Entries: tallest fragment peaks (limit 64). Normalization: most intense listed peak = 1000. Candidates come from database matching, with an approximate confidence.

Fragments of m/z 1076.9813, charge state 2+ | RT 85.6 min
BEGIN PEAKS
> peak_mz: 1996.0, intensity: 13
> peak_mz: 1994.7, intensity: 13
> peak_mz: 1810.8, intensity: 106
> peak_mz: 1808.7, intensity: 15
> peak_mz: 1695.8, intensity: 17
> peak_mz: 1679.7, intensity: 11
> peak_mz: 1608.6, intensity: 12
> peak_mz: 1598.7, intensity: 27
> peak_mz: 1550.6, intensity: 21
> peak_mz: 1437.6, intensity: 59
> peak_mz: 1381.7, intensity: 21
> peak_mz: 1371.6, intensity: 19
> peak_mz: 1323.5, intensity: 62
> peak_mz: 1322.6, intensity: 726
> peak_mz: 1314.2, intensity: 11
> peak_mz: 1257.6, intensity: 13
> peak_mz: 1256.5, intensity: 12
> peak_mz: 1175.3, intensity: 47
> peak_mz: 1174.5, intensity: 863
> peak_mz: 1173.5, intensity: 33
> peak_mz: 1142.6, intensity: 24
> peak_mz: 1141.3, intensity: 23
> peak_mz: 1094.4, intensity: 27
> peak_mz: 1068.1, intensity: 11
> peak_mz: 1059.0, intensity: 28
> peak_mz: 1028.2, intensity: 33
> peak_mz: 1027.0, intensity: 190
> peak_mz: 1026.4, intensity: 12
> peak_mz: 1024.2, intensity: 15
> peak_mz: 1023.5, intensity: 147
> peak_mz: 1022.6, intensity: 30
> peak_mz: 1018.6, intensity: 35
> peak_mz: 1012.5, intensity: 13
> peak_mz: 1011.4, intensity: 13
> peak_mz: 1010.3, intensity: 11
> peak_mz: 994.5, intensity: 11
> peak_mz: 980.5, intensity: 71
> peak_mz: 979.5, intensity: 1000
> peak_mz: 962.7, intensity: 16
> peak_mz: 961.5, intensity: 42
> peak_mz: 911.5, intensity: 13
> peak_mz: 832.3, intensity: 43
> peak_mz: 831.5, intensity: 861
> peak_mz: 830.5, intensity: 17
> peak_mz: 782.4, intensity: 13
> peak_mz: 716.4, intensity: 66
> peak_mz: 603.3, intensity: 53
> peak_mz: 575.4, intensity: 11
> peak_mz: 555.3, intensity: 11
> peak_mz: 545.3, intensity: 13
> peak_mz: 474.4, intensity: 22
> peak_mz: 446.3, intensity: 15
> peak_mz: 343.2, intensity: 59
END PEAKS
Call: (tmt)-DEELDPMDPSSYSDAPR - 99%
Calculated monoisotopic mass: 2151.9469 Da
Mass error: +0.5 ppm
Backbone bonds with an ion: 9 of 16
Protein match: Polyglutamine-binding protein 1 (PQBP1, O60828)
Residues: 198-214
Precursor neutral mass: 2151.948 Da
Order not shown by the fragments: D1-E2, P6-M7, P9-Y12, A15-R17
Peak identities:
BEGIN PEAKS
> peak_mz: 1996.0, intensity: 13, ann: ?
> peak_mz: 1994.7, intensity: 13, ann: ?
> peak_mz: 1810.8, intensity: 106, ann: b14
> peak_mz: 1808.7, intensity: 15, ann: ?
> peak_mz: 1695.8, intensity: 17, ann: b13
> peak_mz: 1679.7, intensity: 11, ann: ?
> peak_mz: 1608.6, intensity: 12, ann: ?
> peak_mz: 1598.7, intensity: 27, ann: ?
> peak_mz: 1550.6, intensity: 21, ann: y14
> peak_mz: 1437.6, intensity: 59, ann: y13
> peak_mz: 1381.7, intensity: 21, ann: ?
> peak_mz: 1371.6, intensity: 19, ann: ?
> peak_mz: 1323.5, intensity: 62, ann: y12 M+1
> peak_mz: 1322.6, intensity: 726, ann: y12
> peak_mz: 1314.2, intensity: 11, ann: ?
> peak_mz: 1257.6, intensity: 13, ann: ?
> peak_mz: 1256.5, intensity: 12, ann: ?
> peak_mz: 1175.3, intensity: 47, ann: b8 M+1
> peak_mz: 1174.5, intensity: 863, ann: b8
> peak_mz: 1173.5, intensity: 33, ann: ?
> peak_mz: 1142.6, intensity: 24, ann: ?
> peak_mz: 1141.3, intensity: 23, ann: ?
> peak_mz: 1094.4, intensity: 27, ann: y10
> peak_mz: 1068.1, intensity: 11, ann: ?
> peak_mz: 1059.0, intensity: 28, ann: ?
> peak_mz: 1028.2, intensity: 33, ann: ?
> peak_mz: 1027.0, intensity: 190, ann: ?
> peak_mz: 1026.4, intensity: 12, ann: ?
> peak_mz: 1024.2, intensity: 15, ann: ?
> peak_mz: 1023.5, intensity: 147, ann: ?
> peak_mz: 1022.6, intensity: 30, ann: ?
> peak_mz: 1018.6, intensity: 35, ann: ?
> peak_mz: 1012.5, intensity: 13, ann: ?
> peak_mz: 1011.4, intensity: 13, ann: ?
> peak_mz: 1010.3, intensity: 11, ann: ?
> peak_mz: 994.5, intensity: 11, ann: ?
> peak_mz: 980.5, intensity: 71, ann: y9 M+1
> peak_mz: 979.5, intensity: 1000, ann: y9
> peak_mz: 962.7, intensity: 16, ann: ?
> peak_mz: 961.5, intensity: 42, ann: y9-H2O
> peak_mz: 911.5, intensity: 13, ann: ?
> peak_mz: 832.3, intensity: 43, ann: b5 M+1
> peak_mz: 831.5, intensity: 861, ann: b5
> peak_mz: 830.5, intensity: 17, ann: ?
> peak_mz: 782.4, intensity: 13, ann: ?
> peak_mz: 716.4, intensity: 66, ann: b4
> peak_mz: 603.3, intensity: 53, ann: b3
> peak_mz: 575.4, intensity: 11, ann: ?
> peak_mz: 555.3, intensity: 11, ann: ?
> peak_mz: 545.3, intensity: 13, ann: y5
> peak_mz: 474.4, intensity: 22, ann: b2
> peak_mz: 446.3, intensity: 15, ann: a2
> peak_mz: 343.2, intensity: 59, ann: y3
END PEAKS

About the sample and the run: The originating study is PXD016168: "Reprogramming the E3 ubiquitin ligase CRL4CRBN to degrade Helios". Organism of origin: Homo sapiens. Sample conditions: run type: fraction series; strain: Jurkat; material: cells; health: T-cell acute lymphoblastic leukemia cell line; time: 4 hours; tmt channels: vehicle (DMSO) x3, ALV1 1 µM, ALV2 1 µM; fraction: 9. The proteins were cleaved with trypsin. The measurements used Orbitrap Fusion Lumos as the mass spectrometer and CID for fragmentation. Low-resolution MS/MS; allow 0.5 m/z on fragment masses.